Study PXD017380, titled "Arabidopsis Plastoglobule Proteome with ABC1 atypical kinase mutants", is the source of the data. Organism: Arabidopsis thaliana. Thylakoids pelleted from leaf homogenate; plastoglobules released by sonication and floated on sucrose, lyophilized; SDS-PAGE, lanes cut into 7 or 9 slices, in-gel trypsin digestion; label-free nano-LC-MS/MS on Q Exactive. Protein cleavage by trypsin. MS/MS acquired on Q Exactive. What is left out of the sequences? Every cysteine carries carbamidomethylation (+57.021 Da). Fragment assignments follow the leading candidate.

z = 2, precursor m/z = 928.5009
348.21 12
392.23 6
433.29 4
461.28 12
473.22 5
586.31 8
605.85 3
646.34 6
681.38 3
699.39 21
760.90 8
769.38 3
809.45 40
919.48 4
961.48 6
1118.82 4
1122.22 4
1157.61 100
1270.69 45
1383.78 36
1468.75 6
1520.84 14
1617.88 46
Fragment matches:
461.28 → int. PHLL
473.22 → b4
586.31 → b5
646.34 → y5
681.38 → b6-H2O
699.39 → b6
809.45 → y14^2
919.48 → precursor-H2O^2
961.48 → y8
1157.61 → y10
1270.69 → y11
1383.78 → y12
1520.84 → y13
1617.88 → y14
Likeliest peptide: THPHLLPVTVDEQLEK (strong)
Molecular formula: C83H134N22O26
Cleavages seen: 7 of 15